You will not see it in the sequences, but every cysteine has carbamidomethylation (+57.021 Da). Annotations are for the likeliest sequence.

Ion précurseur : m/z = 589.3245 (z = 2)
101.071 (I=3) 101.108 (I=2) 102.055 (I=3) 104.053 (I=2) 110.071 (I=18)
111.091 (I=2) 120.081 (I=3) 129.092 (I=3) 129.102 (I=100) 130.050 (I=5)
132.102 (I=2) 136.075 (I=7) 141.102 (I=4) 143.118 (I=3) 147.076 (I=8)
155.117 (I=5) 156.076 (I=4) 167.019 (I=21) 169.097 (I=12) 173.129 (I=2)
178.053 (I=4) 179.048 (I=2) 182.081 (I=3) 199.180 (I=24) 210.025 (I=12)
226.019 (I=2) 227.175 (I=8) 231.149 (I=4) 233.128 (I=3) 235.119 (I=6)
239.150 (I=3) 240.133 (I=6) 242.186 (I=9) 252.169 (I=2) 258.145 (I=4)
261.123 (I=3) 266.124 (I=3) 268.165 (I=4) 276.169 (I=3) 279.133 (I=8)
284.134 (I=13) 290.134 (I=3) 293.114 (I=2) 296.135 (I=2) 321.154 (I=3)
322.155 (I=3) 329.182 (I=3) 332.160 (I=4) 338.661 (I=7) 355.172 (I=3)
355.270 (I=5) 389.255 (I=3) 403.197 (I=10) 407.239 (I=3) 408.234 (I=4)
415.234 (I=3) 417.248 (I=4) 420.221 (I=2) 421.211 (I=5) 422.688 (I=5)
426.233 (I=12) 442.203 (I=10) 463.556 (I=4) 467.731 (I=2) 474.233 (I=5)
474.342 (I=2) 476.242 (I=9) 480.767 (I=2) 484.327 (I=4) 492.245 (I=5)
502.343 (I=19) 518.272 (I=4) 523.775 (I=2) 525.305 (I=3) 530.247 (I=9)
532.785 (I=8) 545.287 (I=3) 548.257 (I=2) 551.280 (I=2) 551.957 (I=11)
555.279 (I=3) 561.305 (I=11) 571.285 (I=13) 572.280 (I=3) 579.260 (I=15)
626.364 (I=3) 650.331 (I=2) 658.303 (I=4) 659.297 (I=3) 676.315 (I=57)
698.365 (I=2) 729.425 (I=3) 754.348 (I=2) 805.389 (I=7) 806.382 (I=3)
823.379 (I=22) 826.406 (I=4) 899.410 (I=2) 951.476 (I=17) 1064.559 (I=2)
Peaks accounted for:
  101.07 imm. Q
  101.11 imm. K
  110.07 imm. H
  120.08 imm. F
  130.05 y1-NH3+
  147.08 y1+
  199.18 a2+
  227.18 b2+
  235.12 internal PH
  242.19 internal LK
  266.12 y2-H2O+
  276.17 internal KF
  284.13 y2+
  290.13 y5++
  296.14 internal HSA
  338.66 y6++
  355.17 y3+
  355.27 b3+
  389.26 internal LKF
  442.20 y4+
  467.73 y8-NH3++
  474.34 a4+
  476.24 y8++
  484.33 b4-H2O+
  502.34 b4+
  523.78 y9-H2O++
  530.25 internal PHSAH
  532.79 y9++
  579.26 y5+
  658.30 y6-H2O+
  676.32 y6+
  823.38 y7+
  951.48 y8+
  1064.56 y9+
Best match: ILKFPHSAHQ [0.99]
Calculated mass: 1176.6404 Da
Precursor mass error: -5.0 ppm
Bond coverage: 9 of 9
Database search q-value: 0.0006
Species: Homo sapiens
Observed mass: 1176.634 Da
Peptide ends: one end was not made by the enzyme
Order not fixed by the main ion series: none

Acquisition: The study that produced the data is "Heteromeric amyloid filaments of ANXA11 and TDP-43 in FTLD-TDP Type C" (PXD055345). Sample from Homo sapiens. The sample: material: prefrontal cortex, sarkosyl-insoluble filament extract; clinical group: FTLD-TDP type C; extract: sarkosyl-insoluble, chymotrypsin digest; fraction: 2. Proteins were subjected to digestion with chymotrypsin. Instrument and fragmentation method: Q Exactive Plus, HCD.